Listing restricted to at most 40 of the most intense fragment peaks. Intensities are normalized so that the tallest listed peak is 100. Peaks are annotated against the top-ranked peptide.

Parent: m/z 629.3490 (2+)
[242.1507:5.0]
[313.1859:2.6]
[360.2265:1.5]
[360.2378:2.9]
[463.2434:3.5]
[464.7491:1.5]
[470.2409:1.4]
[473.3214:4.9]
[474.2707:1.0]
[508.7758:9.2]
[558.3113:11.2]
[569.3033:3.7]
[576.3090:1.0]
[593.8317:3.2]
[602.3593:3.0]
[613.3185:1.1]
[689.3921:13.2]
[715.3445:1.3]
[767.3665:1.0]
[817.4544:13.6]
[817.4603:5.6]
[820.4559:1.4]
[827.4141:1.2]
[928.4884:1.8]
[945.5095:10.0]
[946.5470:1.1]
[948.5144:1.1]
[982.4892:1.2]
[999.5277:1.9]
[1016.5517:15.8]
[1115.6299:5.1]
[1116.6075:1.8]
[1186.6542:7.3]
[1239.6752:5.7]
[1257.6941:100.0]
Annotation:
m/z 1257.6941: precursor
m/z 1016.5517: y9
m/z 817.4544: y7
m/z 689.3921: y6
m/z 558.3113: y10(2+)
m/z 945.5095: y8
m/z 508.7758: y9(2+)
m/z 1186.6542: y11
m/z 1115.6299: y10
m/z 242.1507: b3
m/z 473.3214: y4
m/z 569.3033: b6
m/z 593.8317: y11(2+)
m/z 602.3593: y5
m/z 360.2378: y3
m/z 313.1859: b4
m/z 999.5277: y9-NH3
m/z 928.4884: y8-NH3
m/z 464.7491: y8-NH3(2+)
m/z 767.3665: b8-H2O
Suggested sequence: AAVAQQSEIGKR (99%)
Error: -0.2 ppm; Bond coverage: 9 of 11; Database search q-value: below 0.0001; Source protein: Adenylate kinase (adk, Q57CS9); Residues: 37-48; Taxon: Brucella abortus; Measured neutral mass: 1256.683 Da

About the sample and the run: The sample was obtained from Brucella abortus. Recorded for this sample: material: cell lysate; extract: Strep-tag affinity pull-down of MpcA (MagStrep XT beads). Proteins were proteolysed with trypsin. The peptides were measured on timsTOF Pro.